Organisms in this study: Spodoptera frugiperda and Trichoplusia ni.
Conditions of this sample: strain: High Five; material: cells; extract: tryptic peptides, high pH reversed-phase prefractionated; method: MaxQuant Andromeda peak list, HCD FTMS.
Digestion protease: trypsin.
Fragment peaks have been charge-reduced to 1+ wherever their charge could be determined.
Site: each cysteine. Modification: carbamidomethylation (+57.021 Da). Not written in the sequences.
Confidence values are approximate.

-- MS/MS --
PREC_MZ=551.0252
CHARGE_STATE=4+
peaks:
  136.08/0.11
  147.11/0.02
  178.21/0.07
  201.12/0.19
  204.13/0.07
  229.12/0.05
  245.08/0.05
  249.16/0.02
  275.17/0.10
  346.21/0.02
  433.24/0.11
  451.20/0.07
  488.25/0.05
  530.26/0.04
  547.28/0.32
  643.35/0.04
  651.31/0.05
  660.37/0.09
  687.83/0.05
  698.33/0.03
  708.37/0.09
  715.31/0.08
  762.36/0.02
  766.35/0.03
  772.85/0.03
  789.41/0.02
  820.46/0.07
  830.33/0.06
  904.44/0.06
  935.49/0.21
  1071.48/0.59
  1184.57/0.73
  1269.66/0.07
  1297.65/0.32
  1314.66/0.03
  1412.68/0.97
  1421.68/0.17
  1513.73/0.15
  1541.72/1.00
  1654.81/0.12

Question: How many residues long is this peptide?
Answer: 20 residues in total.

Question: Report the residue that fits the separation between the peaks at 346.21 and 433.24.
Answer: The step is 87.03; serine (S) has residue mass 87.03 and matches it.

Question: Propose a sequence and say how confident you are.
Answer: RQAEAERDDLLDELNSAAGK
Est. probability: 0.99
Other possibilities: nothing close

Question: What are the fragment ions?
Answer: 147.11: y(1), 201.12: internal-DL-28, 204.13: y(2), 229.12: internal-DL, 245.08: internal-DE, 275.17: y(3), 346.21: y(4), 433.24: y(5), 530.26: y(6)-17, 547.28: y(6), 643.35: y(7)-17, 660.37: y(7), 698.33: b(12)-17^2+, 762.36: b(13)-18^2+, 789.41: y(8), 904.44: y(9), 1071.48: b(9), 1184.57: b(10), 1269.66: a(11), 1297.65: b(11), 1412.68: b(12), 1513.73: a(13), 1541.72: b(13), 1654.81: b(14)

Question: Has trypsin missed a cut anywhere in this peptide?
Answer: Yes; the enzyme missed 2, after R1 and R7.

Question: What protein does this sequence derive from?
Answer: Myosin heavy chain, non-muscle isoform X1 (LOC113492215, A0A7E5VAS2, Trichoplusia ni), residues 1701 to 1720.